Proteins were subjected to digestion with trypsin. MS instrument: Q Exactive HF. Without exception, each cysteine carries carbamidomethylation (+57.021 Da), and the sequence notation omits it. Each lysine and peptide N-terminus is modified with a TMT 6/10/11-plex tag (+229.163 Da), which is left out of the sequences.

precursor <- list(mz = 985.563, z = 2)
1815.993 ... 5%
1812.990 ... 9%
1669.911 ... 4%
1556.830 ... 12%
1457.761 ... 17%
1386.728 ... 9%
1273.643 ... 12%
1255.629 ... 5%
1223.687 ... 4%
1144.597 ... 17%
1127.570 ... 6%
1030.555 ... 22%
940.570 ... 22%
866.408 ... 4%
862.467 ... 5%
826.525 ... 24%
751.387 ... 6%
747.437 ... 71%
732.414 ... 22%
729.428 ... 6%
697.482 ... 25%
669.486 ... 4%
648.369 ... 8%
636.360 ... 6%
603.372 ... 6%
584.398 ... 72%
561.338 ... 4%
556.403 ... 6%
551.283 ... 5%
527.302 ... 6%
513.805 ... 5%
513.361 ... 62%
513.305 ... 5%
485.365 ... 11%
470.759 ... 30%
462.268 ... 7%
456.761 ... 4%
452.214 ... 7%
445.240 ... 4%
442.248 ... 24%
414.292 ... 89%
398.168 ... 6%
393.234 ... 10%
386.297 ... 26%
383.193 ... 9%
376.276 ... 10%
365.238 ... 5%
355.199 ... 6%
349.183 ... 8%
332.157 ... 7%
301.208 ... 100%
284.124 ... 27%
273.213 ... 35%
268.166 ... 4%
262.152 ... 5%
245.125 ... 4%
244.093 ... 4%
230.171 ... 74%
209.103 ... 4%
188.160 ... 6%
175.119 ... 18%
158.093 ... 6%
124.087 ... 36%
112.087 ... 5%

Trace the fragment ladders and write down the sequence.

From precursor m/z 985.563 and charge 2+, the neutral mass comes to 1969.111 Da.

Here is the y series, read from the C-terminus and starting from water plus a proton (19.018):
y1 175.119: +156.101 = R
y2 262.152: +87.033 = S
y3 349.183: +87.031 = S
y4 462.268: +113.085 = L/I
y5 561.338: +99.070 = V
y6 648.369: +87.031 = S
y7 747.437: +99.068 = V
y8 862.467: +115.030 = D
y10 1030.555: +168.088 = tentatively A + P, order unknown
y11 1144.597: +114.042 = N
y12 1273.643: +129.046 = E
y13 1386.728: +113.085 = L/I
y14 1457.761: +71.033 = A
y15 1556.830: +99.069 = V
y16 1669.911: +113.081 = L/I
Step from the final y ion to the whole peptide (MH+): 300.21 = A with the terminal +229.16

With a proton (1.007) as the starting point, the b ladder from the N-terminus reads:
b1 301.208: +300.201 = A with the terminal +229.16
b2 414.292: +113.084 = L/I
b3 513.361: +99.069 = V
b4 584.398: +71.037 = A
b5 697.482: +113.084 = L/I
b6 826.525: +129.043 = E
b7 940.570: +114.045 = N
b(n) 1223.687: +283.117 = tentatively P + W, order unknown

That gives ALVALEN[168.088]DVSVLSSR; these steps do not settle the rest. L = Leu or Ile.

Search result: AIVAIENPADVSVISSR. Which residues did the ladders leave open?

168.088 Da is PA, whose residues add up to 168.090.
Its calculated mass is 1969.105 Da, and the precursor gives 1969.111.

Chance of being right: 0.99
Fragment annotation: 175.119 -> y_1 | 262.152 -> y_2 | 349.183 -> y_3 | 462.268 -> y_4 | 561.338 -> y_5 | 648.369 -> y_6 | 747.437 -> y_7 | 862.467 -> y_8 | 1030.555 -> y_10 | 1144.597 -> y_11 | 1273.643 -> y_12 | 1386.728 -> y_13 | 1457.761 -> y_14 | 1556.830 -> y_15 | 1669.911 -> y_16 | 301.208 -> b_1 | 414.292 -> b_2 | 513.361 -> b_3 | 584.398 -> b_4 | 697.482 -> b_5 | 826.525 -> b_6 | 940.570 -> b_7 | 1223.687 -> b_10 | 158.093 -> y_1-NH3 | 245.125 -> y_2-NH3 | 332.157 -> y_3-NH3 | 445.240 -> y_4-NH3 | 729.428 -> y_7-H2O | 1127.570 -> y_11-NH3 | 1255.629 -> y_12-H2O | 273.213 -> a_1 | 386.297 -> a_2 | 485.365 -> a_3 | 556.403 -> a_4 | 669.486 -> a_5 | 244.093 -> int(EN) | 284.124 -> int(PAD) | 383.193 -> int(PADV) | 398.168 -> int(NPAD) | 112.087 -> imm(R-NH3) | 230.171 -> tag ion